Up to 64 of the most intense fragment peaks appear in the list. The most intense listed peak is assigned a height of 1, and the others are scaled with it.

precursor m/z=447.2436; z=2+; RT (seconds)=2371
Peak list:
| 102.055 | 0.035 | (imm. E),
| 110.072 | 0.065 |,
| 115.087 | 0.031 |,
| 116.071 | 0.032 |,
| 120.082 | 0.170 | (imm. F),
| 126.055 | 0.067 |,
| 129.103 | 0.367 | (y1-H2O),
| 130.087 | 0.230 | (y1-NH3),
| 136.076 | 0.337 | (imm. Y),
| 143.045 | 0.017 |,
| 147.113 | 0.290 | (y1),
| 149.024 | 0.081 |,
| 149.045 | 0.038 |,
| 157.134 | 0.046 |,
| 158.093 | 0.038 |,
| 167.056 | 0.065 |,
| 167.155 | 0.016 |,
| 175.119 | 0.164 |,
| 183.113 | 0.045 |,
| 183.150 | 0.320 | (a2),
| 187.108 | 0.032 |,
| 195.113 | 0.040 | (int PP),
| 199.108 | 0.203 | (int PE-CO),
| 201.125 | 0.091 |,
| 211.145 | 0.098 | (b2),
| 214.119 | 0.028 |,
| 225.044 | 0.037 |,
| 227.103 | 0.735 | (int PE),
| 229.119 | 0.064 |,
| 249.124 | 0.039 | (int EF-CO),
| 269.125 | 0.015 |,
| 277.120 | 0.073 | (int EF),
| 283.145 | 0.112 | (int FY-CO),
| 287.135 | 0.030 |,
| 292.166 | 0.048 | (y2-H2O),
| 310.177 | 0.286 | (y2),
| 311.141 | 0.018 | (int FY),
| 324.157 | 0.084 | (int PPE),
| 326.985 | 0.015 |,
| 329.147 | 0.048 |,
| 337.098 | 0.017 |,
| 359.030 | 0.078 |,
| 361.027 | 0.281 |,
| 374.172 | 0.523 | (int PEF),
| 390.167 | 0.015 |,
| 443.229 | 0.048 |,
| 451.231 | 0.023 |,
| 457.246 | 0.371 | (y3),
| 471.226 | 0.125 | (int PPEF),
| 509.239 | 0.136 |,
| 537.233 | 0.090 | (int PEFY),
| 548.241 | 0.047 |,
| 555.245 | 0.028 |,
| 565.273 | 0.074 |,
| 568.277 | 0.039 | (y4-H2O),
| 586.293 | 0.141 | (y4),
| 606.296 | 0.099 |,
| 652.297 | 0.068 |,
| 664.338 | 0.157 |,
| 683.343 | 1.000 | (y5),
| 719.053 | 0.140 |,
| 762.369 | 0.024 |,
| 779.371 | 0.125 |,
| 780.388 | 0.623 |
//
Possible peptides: {"LPPEFYK": "near certain, 99%"}
PTMs: none
Calculated monoisotopic mass: 892.4695 Da
Precursor mass error: +3.6 ppm
Explained intensity: 65%
Bond coverage: 5 of 6
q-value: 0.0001
Source protein: Uncharacterized protein (TPHV1_510029, A0A0B7GZA2)
Residues: 111-117
Observed mass: 892.473 Da
Order not shown by the fragments: L1-P2

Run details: Recorded for this sample: material: cell pellet. Digestion was done with trypsin. The instrument was Q Exactive.